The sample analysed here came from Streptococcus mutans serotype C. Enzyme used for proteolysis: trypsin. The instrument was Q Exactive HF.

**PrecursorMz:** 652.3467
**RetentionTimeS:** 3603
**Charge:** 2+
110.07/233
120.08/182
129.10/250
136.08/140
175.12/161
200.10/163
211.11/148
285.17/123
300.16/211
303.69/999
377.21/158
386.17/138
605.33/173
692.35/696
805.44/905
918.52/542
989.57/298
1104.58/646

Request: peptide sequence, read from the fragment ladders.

The precursor ion (m/z 652.3467, charge 2+) has a neutral mass of 1302.679 Da.

y fragments, read from the C-terminus, starting with one water and one proton (19.018):
y1 175.12: +156.10 = R
y3 377.21: +202.09 = a gap (could be A + M, or T + T, in either order)
y5 605.33: +228.12 = a gap (could be D + L/I, or E + V, in either order)
y6 692.35: +87.02 = S
y7 805.44: +113.09 = L/I
y8 918.52: +113.08 = L/I
y9 989.57: +71.05 = A
y10 1104.58: +115.01 = D
Taking the last y ion from MH+ leaves 199.11 = a gap (could be A + Q, in either order)

Series: b; read from: N-terminus; start: a proton (1.007):
b2 200.10: +199.09 = a gap (could be A + Q, in either order)
b ion 386.17: +186.07 = a gap (could be W, or A + D, or E + G, in either order)

Combined: <gap 199.09>DALLS<gap 228.12><gap 202.09>R. These steps give only the mass of each gap. L stands for leucine or isoleucine, which have the same mass.

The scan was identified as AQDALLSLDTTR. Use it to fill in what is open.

AQ accounts for the 199.09 gap (calc. 199.096).
LD accounts for the 228.12 gap (calc. 228.111).
TT accounts for the 202.09 gap (calc. 202.095).
Whole peptide: calculated 1302.678 Da, measured 1302.679.

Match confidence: almost certain
Fragment matches:
* 805.44 = y7+
* 692.35 = y6+
* 1104.58 = y10+
* 918.52 = y8+
* 989.57 = y9+
* 300.16 = internal DAL
* 605.33 = y5+
* 200.10 = b2+
* 175.12 = y1+
* 377.21 = y3+
* 386.17 = b4+